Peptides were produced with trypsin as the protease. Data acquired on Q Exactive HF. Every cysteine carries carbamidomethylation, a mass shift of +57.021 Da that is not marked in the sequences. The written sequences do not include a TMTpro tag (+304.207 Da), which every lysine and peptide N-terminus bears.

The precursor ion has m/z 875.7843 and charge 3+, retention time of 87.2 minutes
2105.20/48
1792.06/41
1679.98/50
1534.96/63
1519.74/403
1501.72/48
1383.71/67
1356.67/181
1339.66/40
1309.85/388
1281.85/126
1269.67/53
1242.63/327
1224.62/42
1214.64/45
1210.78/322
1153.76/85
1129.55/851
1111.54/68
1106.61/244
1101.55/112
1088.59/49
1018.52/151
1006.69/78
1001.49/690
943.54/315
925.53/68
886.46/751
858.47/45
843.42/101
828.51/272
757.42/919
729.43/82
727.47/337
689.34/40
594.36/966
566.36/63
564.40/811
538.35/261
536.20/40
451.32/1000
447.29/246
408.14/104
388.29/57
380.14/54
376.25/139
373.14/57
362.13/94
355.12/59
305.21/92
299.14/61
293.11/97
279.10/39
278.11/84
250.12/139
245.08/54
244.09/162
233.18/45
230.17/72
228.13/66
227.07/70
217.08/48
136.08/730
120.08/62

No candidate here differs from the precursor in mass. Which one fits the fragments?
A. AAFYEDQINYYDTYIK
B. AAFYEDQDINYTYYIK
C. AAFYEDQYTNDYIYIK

AAFYEDQINYYDTYIK, candidate A.

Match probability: 99%
Ion assignments:
m/z 451.32: y1 +K
m/z 564.40: y2 +I
m/z 727.47: y3 +Y
m/z 828.51: y4 +T
m/z 943.54: y5 +D
m/z 1106.61: y6 +Y
m/z 1269.67: y7 +Y
m/z 1383.71: y8 +N
m/z 376.25: b1 +A
m/z 447.29: b2 +A
m/z 594.36: b3 +F
m/z 757.42: b4 +Y
m/z 886.46: b5 +E
m/z 1001.49: b6 +D
m/z 1129.55: b7 +Q
m/z 1242.63: b8 +I
m/z 1356.67: b9 +N
m/z 1519.74: b10 +Y
m/z 925.53: y5-H2O
m/z 1088.59: y6-H2O
m/z 1111.54: b7-H2O
m/z 1224.62: b8-H2O
m/z 1339.66: b9-NH3
m/z 1501.72: b10-H2O
m/z 566.36: a3
m/z 729.43: a4
m/z 858.47: a5
m/z 1101.55: a7
m/z 1214.64: a8
m/z 217.08: DT internal
m/z 227.07: ED-H2O internal
m/z 228.13: IN internal
m/z 244.09: DQ internal
m/z 245.08: ED internal
m/z 250.12: NY-CO internal
m/z 278.11: NY internal
m/z 279.10: YD internal
m/z 293.11: YE internal
m/z 355.12: EDQ-H2O internal
m/z 362.13: YDT-H2O internal
m/z 373.14: EDQ internal
m/z 380.14: YDT internal
m/z 408.14: YED internal
m/z 536.20: YEDQ internal
m/z 120.08: imm F
m/z 136.08: imm Y
m/z 305.21: intact tag